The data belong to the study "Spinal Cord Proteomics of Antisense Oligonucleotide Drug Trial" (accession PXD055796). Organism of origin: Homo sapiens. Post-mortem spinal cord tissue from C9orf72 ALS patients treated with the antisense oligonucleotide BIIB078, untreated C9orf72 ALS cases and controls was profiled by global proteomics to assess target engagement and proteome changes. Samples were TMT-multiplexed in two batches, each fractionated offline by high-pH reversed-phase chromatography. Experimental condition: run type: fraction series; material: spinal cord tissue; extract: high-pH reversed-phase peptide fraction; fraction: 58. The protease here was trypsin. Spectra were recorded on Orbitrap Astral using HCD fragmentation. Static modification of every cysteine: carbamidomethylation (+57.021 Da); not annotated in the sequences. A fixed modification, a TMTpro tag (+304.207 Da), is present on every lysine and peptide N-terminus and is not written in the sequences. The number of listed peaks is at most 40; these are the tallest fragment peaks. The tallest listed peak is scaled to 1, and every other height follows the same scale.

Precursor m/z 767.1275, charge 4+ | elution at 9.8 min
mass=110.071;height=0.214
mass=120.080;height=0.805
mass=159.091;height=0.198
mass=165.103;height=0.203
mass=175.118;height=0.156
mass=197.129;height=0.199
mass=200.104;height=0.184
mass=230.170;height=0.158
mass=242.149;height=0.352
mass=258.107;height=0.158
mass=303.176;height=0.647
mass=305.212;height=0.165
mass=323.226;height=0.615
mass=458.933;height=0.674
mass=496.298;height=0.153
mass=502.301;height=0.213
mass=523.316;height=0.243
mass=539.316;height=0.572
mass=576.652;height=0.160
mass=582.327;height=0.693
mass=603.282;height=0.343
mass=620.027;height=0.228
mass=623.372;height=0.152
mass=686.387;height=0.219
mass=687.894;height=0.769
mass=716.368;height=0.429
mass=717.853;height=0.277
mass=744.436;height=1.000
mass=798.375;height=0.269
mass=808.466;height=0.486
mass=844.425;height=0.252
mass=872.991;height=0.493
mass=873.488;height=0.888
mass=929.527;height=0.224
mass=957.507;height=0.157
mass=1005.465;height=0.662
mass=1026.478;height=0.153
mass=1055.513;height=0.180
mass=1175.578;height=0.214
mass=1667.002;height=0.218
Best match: FACN[+0.9840]GTVIEHPEYGEVIQLQGDQR [strong]
Calculated mass: 3064.4885 Da
Precursor error: -2.5 ppm
Bond coverage: 11 of 23
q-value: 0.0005
Annotated peaks: 110.071 = Imm-H; 120.080 = Imm-F; 175.118 = y1+; 303.176 = y2+; 305.212 = tag ion; 523.316 = b2+; 603.282 = y5+; 716.368 = y6+; 717.853 = b10++; 798.375 = b4+; 844.425 = y7+; 957.507 = y8+; 1005.465 = b15++; 1055.513 = b7+; 1175.578 = b18++